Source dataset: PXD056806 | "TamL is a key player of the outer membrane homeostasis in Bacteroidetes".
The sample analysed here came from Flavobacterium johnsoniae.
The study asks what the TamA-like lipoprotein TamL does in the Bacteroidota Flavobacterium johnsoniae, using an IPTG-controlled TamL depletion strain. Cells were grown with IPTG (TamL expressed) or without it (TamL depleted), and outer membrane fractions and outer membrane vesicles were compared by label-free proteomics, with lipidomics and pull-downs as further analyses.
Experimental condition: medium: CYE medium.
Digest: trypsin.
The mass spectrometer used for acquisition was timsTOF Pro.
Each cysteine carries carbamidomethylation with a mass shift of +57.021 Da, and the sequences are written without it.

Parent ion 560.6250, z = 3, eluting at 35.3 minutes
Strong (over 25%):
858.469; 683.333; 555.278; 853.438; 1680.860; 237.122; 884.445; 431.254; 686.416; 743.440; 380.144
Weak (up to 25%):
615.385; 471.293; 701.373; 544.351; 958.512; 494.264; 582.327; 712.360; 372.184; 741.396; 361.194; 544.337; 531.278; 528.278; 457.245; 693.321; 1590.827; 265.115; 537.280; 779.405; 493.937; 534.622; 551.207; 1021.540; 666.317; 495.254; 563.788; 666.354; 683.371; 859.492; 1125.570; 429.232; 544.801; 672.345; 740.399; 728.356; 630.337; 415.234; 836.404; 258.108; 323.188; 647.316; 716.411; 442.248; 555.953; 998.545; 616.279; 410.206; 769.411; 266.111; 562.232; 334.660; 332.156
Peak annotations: y2 +WR at 361.194 | y4 +GH at 555.278 | y5 +Q at 683.333 | y7 +GI at 853.438 | y12++ at 683.371 | y14++ +GG at 740.399 | b3 +AEG at 258.108 | b8 at 728.356 | b10 +VG at 884.445 | b12 +IQ at 1125.570 | y5-NH3 at 666.317 | y6-NH3 at 779.405 | y7-NH3 at 836.404 | y15-H2O at 1590.827 | internal EGGK at 372.184
First choice: AEGGKIDGVGIQGHWR
ID confidence: high
Competing matches: none in contention
Modifications: none; Explained intensity: 30%; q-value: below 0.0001; Protein: Beta-xylanase (SAMN05444388_12214, A0A1M5W1K5); Location: 216-231; Precursor neutral mass: 1678.853 Da